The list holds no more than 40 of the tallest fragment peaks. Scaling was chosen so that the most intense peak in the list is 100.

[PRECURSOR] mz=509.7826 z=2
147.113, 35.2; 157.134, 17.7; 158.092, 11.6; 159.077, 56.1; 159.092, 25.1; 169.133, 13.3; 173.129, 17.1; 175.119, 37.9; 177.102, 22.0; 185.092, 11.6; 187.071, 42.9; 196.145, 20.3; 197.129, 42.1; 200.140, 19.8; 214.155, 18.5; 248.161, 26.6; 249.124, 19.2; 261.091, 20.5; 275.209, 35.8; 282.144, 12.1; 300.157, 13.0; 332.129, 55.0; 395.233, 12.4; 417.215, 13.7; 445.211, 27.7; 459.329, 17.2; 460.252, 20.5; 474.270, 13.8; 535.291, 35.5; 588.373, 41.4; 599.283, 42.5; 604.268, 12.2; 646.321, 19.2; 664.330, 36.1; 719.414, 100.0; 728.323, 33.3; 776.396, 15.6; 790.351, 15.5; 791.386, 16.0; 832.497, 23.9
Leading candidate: DAIMEAIKK (confidence 99%)
Chemical formula: C44H79N11O14S | Share of listed intensity explained: 43% | Backbone bonds with an ion: 6 of 8 | Neutral mass: 1017.551 Da | Specificity: one end was not made by the enzyme
Identified fragments: {"y6": 719.414, "a2": 159.077, "int. MEA": 332.129, "b2": 187.071, "y5": 588.373, "y2": 275.209, "y1": 147.113, "int. AIME": 445.211, "y7": 832.497, "y4": 459.329, "b3": 300.157, "b3-H2O": 282.144}

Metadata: The sample was prepared from Homo sapiens. Conditions of this sample: material: cells; extract: streptavidin pull-down of biotinylated proteins. The sample was digested using trypsin. MS instrument: Q Exactive HF. These are deconvoluted peaks, so an ion of higher charge, the precursor included, can appear at its 1+ m/z.